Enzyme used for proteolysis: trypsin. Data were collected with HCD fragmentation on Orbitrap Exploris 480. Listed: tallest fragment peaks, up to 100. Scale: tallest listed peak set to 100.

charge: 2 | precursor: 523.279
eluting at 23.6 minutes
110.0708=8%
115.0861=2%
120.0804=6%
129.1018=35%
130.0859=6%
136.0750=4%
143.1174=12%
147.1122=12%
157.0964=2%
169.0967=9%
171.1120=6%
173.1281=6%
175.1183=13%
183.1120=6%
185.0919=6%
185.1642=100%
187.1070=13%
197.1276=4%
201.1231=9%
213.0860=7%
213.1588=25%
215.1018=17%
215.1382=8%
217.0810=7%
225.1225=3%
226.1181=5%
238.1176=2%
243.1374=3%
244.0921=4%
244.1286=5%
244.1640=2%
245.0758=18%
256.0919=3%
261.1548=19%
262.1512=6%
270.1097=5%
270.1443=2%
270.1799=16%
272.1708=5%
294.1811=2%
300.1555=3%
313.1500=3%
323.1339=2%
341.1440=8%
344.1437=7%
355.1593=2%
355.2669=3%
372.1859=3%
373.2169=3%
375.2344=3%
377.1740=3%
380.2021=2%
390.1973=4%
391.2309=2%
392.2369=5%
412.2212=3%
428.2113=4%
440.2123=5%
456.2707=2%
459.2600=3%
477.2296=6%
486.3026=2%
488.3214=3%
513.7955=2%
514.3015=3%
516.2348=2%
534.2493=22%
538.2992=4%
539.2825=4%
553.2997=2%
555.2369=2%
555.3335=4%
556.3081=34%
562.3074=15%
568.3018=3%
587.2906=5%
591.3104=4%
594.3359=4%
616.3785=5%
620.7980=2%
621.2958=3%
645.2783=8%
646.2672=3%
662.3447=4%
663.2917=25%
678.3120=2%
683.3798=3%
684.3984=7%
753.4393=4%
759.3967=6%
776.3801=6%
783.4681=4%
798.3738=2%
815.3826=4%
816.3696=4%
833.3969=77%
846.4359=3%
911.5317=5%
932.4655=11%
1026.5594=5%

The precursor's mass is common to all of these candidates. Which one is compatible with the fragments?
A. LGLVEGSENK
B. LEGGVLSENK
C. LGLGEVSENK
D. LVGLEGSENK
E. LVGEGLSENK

Candidate D.

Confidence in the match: very strong, 99%
What each peak is:
- y1-H2O, 129.1018
- y1-NH3, 130.0859
- int GL-CO, 143.1174
- y1, 147.1122
- int VG, 157.0964
- int GL, 171.1120
- a2, 185.1642
- b2, 213.1588
- int SE, 217.0810
- int EN, 244.0921
- y2-NH3, 244.1286
- y2, 261.1548
- b3, 270.1799
- int GLE, 300.1555
- y3-H2O, 372.1859
- y3, 390.1973
- y4, 477.2296
- y5-H2O, 516.2348
- y5, 534.2493
- y6-H2O, 645.2783
- y6-NH3, 646.2672
- y6, 663.2917
- y7, 776.3801
- y8-H2O, 815.3826
- y8-NH3, 816.3696
- y8, 833.3969
- y9, 932.4655
Probably mixed in: VDEVPDGAVKPPTNK/3 at m/z 522.61, with b2 215.1018, b3 344.1437, y5 556.3081, y6 684.3984, y7 783.4681, y9 911.5317, y10 1026.5594